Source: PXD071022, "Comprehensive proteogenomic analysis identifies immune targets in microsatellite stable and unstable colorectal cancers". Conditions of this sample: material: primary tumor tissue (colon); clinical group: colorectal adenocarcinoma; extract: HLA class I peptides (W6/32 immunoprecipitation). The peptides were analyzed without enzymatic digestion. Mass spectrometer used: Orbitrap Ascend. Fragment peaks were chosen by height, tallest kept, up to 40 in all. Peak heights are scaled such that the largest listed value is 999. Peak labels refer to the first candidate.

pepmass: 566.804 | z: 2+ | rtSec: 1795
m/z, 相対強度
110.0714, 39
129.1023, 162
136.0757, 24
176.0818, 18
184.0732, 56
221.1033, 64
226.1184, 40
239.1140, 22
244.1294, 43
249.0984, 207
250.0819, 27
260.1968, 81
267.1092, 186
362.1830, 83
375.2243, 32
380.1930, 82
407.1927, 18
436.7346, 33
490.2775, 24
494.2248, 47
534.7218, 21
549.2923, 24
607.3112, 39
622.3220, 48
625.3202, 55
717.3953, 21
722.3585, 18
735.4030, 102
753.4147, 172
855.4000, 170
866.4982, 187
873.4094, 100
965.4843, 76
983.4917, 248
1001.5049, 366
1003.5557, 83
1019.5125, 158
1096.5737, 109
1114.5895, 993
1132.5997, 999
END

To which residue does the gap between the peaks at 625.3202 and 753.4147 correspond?
Gap 128.0945: lysine (K), residue mass 128.0950.

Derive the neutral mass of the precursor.
1131.593 Da, calculated as (m/z − 1.00728) × 2.

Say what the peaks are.
y2 +KI at 260.1968; y3 +D at 375.2243; y5 +SY at 625.3202; y6 +K at 753.4147; y7 +I at 866.4982; y8 +H at 1003.5557; b2 +EH at 267.1092; b3 +I at 380.1930; b7 at 873.4094; b8 +K at 1001.5049; y5-18 at 607.3112; y6-18 at 735.4030; b2-18 at 249.0984; b3-18 at 362.1830; b4-18 at 490.2775; b7-18 at 855.4000; b8-18 at 983.4917; a2 at 239.1140; precursor at 1132.5997; DK internal at 244.1294; YDK internal at 407.1927; KSYD internal at 494.2248; imm(H) at 110.0714; imm(Y) at 136.0757

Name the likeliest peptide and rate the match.
* EHIKSYDKI - 0.99

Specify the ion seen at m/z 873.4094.
That's b7 at m/z 873.4094, in other words the first 7 residues (EHIKSYD), charge 1+.

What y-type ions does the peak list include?
y2, y3, y5, y6, y7 and y8.